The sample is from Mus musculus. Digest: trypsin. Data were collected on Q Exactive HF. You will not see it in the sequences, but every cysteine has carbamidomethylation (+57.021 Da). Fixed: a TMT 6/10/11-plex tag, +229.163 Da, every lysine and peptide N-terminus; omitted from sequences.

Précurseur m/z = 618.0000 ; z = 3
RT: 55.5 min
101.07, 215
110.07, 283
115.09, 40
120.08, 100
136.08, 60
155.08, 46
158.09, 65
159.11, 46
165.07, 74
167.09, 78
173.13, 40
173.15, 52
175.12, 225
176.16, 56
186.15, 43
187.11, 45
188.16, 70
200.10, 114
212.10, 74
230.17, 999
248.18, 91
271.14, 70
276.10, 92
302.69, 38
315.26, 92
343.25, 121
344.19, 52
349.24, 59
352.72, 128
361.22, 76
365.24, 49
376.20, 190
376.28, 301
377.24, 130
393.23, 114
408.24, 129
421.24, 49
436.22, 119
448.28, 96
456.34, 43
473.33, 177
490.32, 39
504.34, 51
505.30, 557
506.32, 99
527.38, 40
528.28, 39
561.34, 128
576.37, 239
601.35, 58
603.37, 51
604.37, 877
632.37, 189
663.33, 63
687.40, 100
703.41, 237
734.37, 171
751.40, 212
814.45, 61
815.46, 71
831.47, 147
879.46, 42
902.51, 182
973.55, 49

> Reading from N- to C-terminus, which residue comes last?
It is arginine (R).

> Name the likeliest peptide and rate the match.
FAGVM(ox)QAAQAASISVR
Match confidence: probable, 90%

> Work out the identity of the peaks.
y1	175.12
y3	361.22
y5	561.34
y6	632.37
y7	703.41
y8	831.47
y9	902.51
y10	973.55
b1	377.24
b2	448.28
b3	505.30
b4	604.37
b5	751.40
b6	879.46
y1-NH3	158.09
y3-NH3	344.19
y8-NH3	814.45
b5-CH4SO	687.40
a1	349.24
a4	576.37
int(SV-CO)	159.11
int(SV)	187.11
int(QA)	200.10
int(QAA)	271.14
int(M(ox)Q)	276.10
imm(Q)	101.07
imm(F)	120.08
intact tag	230.17

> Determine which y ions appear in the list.
y1, y3, y5, y6, y7, y8, y9 and y10.

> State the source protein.
Hydroxymethylglutaryl-CoA lyase, mitochondrial (Hmgcl, P38060), residues 150 to 165.